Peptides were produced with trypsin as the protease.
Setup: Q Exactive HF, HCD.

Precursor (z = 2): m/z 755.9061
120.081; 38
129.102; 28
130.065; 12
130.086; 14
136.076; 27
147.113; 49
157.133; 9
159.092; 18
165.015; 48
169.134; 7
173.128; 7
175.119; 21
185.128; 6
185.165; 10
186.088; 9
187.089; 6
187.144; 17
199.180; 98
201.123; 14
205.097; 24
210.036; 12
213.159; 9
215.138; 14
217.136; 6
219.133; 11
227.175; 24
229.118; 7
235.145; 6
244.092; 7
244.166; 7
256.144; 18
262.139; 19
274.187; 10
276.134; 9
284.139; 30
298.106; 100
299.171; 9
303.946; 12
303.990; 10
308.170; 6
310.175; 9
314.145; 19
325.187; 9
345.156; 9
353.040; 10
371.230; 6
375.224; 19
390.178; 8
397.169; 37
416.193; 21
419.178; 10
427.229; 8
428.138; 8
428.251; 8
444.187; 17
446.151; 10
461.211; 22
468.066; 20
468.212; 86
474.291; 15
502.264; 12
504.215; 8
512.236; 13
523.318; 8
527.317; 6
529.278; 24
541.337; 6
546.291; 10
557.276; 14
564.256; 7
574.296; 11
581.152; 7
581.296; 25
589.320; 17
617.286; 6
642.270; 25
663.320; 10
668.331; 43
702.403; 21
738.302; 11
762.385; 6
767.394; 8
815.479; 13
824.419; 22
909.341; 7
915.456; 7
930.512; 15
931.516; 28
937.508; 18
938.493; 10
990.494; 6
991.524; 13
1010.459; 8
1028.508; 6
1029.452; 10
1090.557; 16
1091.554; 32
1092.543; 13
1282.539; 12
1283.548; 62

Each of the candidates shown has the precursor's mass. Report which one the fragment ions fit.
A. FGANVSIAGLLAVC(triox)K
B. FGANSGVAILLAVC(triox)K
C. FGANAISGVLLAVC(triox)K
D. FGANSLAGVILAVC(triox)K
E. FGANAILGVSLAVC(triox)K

Final answer: E, FGANAILGVSLAVC(triox)K.

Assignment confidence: probable
Matched peaks: 120.08 -> immonium F; 129.10 -> y(1)-H2O; 130.09 -> y(1)-NH3; 147.11 -> y(1); 187.09 -> b(2)-H2O; 205.10 -> b(2); 276.13 -> b(3); 298.11 -> y(2); 299.17 -> NAI internal; 314.15 -> GANA internal; 371.23 -> VSLA internal; 390.18 -> b(4); 397.17 -> y(3); 444.19 -> b(5)-NH3; 461.21 -> b(5); 468.21 -> y(4); 557.28 -> b(6)-NH3; 574.30 -> b(6); 581.30 -> y(5); 668.33 -> y(6); 767.39 -> y(7); 824.42 -> y(8); 930.51 -> b(10); 937.51 -> y(9)